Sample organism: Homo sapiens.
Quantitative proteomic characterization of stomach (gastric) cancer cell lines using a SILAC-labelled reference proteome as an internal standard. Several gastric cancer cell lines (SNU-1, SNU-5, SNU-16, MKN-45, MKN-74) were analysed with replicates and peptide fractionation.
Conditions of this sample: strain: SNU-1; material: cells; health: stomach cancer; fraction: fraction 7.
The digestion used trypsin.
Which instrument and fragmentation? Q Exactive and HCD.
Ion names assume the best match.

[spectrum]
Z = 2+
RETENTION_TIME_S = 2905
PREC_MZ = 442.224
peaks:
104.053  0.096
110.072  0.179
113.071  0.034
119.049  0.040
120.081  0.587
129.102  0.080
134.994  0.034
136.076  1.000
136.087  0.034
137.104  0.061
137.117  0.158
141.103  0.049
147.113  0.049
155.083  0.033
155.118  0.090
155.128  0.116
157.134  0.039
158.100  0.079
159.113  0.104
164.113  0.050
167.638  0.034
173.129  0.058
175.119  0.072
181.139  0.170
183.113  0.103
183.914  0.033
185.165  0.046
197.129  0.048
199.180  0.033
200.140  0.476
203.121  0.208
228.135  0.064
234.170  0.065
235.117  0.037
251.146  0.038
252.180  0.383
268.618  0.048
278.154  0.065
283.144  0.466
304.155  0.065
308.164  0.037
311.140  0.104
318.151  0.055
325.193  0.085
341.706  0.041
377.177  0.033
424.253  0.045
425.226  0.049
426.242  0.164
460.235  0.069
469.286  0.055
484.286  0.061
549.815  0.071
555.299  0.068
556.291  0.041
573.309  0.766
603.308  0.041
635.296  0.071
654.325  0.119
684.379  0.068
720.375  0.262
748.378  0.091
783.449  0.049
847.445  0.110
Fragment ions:
120.081 → F immonium
136.076 → Y immonium
164.113 → y1-NH3+
181.139 → y1+
251.146 → y2-NH3+
278.154 → y5-H2O++
283.144 → a2+
308.164 → y3-NH3+
311.140 → b2+
325.193 → y3+
426.242 → y4+
555.299 → y5-H2O+
573.309 → y5+
720.375 → y6+
Candidates, best first:
1. YFFTGSR(+6.02) - near certain
Theoretical neutral mass: 882.4331 Da
Bond coverage: 5 of 6
Source protein: Elongator complex protein 2 (ELP2, Q6IA86)
Position in protein: 683-689
Protein's organism: Homo sapiens
Measured neutral mass: 882.433 Da
Order not shown by the fragments: G5-S6